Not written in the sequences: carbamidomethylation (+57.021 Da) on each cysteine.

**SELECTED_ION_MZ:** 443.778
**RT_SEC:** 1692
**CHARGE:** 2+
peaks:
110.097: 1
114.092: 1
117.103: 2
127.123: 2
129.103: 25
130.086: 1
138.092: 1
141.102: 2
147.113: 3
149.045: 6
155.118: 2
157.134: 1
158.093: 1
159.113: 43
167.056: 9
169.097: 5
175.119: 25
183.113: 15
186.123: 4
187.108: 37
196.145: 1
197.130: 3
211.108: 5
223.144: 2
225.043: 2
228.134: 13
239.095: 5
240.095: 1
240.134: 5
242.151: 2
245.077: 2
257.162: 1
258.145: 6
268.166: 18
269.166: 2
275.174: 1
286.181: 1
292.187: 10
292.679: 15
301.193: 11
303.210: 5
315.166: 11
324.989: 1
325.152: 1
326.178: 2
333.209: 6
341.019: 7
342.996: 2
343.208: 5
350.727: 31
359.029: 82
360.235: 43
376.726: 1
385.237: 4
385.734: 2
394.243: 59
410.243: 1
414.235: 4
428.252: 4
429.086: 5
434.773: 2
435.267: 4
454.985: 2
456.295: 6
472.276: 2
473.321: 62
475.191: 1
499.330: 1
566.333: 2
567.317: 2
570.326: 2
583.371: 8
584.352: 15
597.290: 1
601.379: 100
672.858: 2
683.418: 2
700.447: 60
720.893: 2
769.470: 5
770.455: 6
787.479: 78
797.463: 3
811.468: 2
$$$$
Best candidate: VSVQLGKR
Confidence: 99%
Bond coverage: 6 of 7
Order taken from the database: G6-K7
Peak labels: y1 (175.119), y3 (360.235), y4 (473.321), y5 (601.379), y5^2 (301.193), y6 (700.447), y6^2 (350.727), y7 (787.479), y7^2 (394.243), b2 (187.108), b4 (414.235), y1-17 (158.093), y3-17 (343.208), y4-17 (456.295), y5-17 (584.352), y5-17^2 (292.679), y6-17 (683.418), y7-18 (769.470), y7-17 (770.455), y7-18^2 (385.237), y7-17^2 (385.734), b2-18 (169.097), b3-18 (268.166), b6-18 (566.333), b6-17 (567.317), a2 (159.113), prec-18^2 (434.773), prec-17^2 (435.267), int(GK) (186.123), int(VQ) (228.134), int(QL) (242.151), int(SVQ) (315.166), int(SVQL) (428.252)

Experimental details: organism=Homo sapiens. Peptides were generated by digestion with trypsin. Fragmentation was done with HCD.